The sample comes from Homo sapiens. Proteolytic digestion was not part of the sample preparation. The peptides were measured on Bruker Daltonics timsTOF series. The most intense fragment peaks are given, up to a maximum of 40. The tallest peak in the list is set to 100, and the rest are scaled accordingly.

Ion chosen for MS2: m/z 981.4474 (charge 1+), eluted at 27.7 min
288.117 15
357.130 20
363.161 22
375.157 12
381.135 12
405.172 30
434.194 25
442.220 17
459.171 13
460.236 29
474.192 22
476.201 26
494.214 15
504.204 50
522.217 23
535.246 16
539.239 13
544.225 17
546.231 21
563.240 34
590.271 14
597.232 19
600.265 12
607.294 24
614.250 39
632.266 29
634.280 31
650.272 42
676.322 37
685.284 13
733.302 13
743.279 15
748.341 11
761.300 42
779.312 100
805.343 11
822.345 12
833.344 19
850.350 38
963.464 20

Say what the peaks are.
y4 (460.236), b3 (288.117), b5 (522.217), b6 (650.272), b7 (779.312), b8 (850.350), y4-H2O (442.220), y5-NH3 (590.271), y6-H2O (676.322), y7-NH3 (748.341), b5-H2O (504.204), b6-H2O (632.266), b7-H2O (761.300), a5 (494.214), a8 (822.345), int(SFQ) (363.161), int(FQE) (405.172), int(ASFQ) (434.194)

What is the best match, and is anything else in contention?
SEASFQEAL, probability 99%

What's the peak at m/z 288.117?
m/z 288.117 is labelled b3, which refers to the first 3 residues (SEA), charge 1+.

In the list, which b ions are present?
b3, b5, b6, b7 and b8.